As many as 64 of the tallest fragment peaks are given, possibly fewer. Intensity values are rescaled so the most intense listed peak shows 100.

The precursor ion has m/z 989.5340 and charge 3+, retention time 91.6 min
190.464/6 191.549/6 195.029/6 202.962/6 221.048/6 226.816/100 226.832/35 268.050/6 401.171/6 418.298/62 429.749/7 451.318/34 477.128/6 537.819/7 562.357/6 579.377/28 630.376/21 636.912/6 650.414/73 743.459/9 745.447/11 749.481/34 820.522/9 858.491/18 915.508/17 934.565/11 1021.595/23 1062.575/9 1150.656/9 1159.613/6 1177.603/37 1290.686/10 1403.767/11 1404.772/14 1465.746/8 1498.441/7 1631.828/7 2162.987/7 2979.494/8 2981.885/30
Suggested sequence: [TMTpro]-LPDLDGFDLLNNWQSNAVAQK[TMTpro] (confidence 99%)
Elemental formula: C121[13C]14H210N30[15N]4O40
Calculated mass: 2965.5795 Da
Mass error: +0.2 ppm
Bonds covered: 16 of 20
Protein match: Protein BatD (batD, Q6MJI6)
Residues: 61-81
Neutral mass: 2965.580 Da
Stretches of unproven order: P2-D3, N11-Q14
Peak labels: 451.318 (y1); 579.377 (y2); 650.414 (y3); 749.481 (y4); 820.522 (y5); 934.565 (y6); 1021.595 (y7); 418.298 (b1); 630.376 (b3); 743.459 (b4); 858.491 (b5); 915.508 (b6); 1062.575 (b7); 1177.603 (b8); 1290.686 (b9); 1403.767 (b10); 1404.772 (b10+i)

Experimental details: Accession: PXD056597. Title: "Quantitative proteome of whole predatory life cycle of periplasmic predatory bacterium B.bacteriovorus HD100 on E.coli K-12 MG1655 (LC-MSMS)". The biological material was derived from Bdellovibrio bacteriovorus HD100. Conditions of this sample: strain: HD100 and K-12 MG1655; material: cell pellet; genotype: wild type; medium: Ca/HEPES buffer. The digest was prepared with trypsin. Analysis was carried out on Orbitrap Fusion Lumos.